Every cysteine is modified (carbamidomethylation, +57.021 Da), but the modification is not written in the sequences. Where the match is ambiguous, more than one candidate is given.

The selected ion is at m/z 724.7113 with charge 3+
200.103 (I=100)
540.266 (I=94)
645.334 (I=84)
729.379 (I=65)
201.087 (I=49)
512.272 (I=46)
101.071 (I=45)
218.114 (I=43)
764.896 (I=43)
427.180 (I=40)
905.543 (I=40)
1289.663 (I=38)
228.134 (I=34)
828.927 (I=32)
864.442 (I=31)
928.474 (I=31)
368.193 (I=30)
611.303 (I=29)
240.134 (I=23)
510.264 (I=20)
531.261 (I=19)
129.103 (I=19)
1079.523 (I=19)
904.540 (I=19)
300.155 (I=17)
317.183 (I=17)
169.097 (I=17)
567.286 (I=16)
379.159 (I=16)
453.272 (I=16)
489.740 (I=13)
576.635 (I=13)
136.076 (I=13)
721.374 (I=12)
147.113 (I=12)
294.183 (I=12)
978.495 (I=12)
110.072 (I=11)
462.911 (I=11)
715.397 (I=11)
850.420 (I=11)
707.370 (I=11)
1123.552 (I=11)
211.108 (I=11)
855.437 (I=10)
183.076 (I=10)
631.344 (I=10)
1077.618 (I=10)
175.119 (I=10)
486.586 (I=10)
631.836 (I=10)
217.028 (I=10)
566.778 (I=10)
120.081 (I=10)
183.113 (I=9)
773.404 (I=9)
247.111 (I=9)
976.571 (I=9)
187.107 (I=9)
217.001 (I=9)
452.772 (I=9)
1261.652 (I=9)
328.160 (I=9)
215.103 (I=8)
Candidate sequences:
- RAEGLGHEQTPLPAAQAQVQA (near certain)
Modifications: none
Molecular formula: C92H150N30O31
Theoretical neutral mass: 2171.1083 Da
Precursor error: +1.7 ppm
Bond coverage: 11 of 20
Species: Homo sapiens
Neutral mass: 2171.112 Da
Peptide ends: one end was not made by the enzyme
Assignments: 218.114 is y2; 317.183 is y3; 721.374 is b7; 850.420 is b8; 489.740 is b9²⁺; 1079.523 is b10; 540.266 is b10²⁺; 1289.663 is b12; 645.334 is b12²⁺; 729.379 is b14²⁺; 764.896 is b15²⁺; 828.927 is b16²⁺; 864.442 is b17²⁺; 928.474 is b18²⁺; 200.103 is y2-H2O; 201.087 is y2-NH3; 300.155 is y3-NH3; 510.264 is b5-NH3; 567.286 is b6-NH3; 531.261 is b10-H2O²⁺; 855.437 is b17-H2O²⁺; 169.097 is internal PA; 228.134 is internal QV; 240.134 is internal PAA; 328.160 is internal QAQ; 368.193 is internal PAAQ; 101.071 is imm. Q; 110.072 is imm. H

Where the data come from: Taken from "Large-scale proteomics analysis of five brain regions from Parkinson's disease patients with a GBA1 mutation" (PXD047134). In terms of species, the sample is from Homo sapiens. Sample details: material: brain tissue; clinical group: idiopathic Parkinson's disease. For digestion, trypsin was used. MS2 spectra: HCD, acquired on Q Exactive HF.